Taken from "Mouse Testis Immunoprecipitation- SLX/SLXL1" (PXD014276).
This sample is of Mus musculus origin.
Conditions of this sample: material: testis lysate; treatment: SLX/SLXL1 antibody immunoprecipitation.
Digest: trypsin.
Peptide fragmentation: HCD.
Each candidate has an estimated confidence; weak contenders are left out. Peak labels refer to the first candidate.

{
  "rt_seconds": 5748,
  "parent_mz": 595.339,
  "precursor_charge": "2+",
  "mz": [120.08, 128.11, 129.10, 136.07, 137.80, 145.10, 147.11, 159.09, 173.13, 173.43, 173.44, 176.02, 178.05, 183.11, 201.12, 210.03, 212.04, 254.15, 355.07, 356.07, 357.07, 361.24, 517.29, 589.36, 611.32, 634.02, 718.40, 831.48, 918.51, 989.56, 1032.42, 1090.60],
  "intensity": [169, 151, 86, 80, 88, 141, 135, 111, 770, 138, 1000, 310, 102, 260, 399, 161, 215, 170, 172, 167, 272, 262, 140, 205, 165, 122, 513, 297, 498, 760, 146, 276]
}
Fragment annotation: 129.10 = y1-18 | 147.11 = y1 | 173.13 = a2 | 183.11 = b2-18 | 201.12 = b2 | 254.15 = b3-18 | 361.24 = y3 | 589.36 = y5 | 718.40 = y6 | 831.48 = y7 | 918.51 = y8 | 989.56 = y9 | 1090.60 = y10
Proposed peptide: VTASLEEVLTK
Assignment confidence: 99%
Modified residues: none | Molecular formula: C52H92N12O19 | Calculated mass: 1188.6602 Da | Explained intensity: 55% | Bond coverage: 8 of 10 | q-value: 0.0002